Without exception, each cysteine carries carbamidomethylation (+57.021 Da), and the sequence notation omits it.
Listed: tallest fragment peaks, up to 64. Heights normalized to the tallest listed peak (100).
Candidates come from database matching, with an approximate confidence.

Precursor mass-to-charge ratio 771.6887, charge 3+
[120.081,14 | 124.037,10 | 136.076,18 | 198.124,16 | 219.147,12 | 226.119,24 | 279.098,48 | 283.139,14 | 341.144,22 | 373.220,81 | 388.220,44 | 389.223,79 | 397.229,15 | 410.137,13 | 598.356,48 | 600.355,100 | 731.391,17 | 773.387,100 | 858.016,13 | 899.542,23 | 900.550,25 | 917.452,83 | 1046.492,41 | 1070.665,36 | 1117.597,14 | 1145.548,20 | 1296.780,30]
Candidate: YDMYPAGDVGVVEGEMNIPTR
Match probability: 0.90
PTMs: none
Theoretical neutral mass: 2312.0453 Da
Precursor mass error: -0.5 ppm
Intensity explained: 49%
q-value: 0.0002
Peak annotations: 373.22 is y3, 600.36 is y5, 731.39 is y6, 917.45 is y8, 1046.49 is y9, 1145.55 is y10, 279.10 is b2, 410.14 is b3, 226.12 is internal PAG, 341.14 is internal PAGD, 136.08 is imm. Y

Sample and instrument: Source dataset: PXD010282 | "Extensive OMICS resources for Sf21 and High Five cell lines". The study's record names Spodoptera frugiperda and Trichoplusia ni. Sample details: strain: High Five; material: cells; extract: tryptic peptides, high pH reversed-phase prefractionated; method: MaxQuant Andromeda peak list, HCD FTMS. The digest was prepared with trypsin. Multiply charged fragments may be listed at their singly charged m/z, since the data were charge-deconvoluted.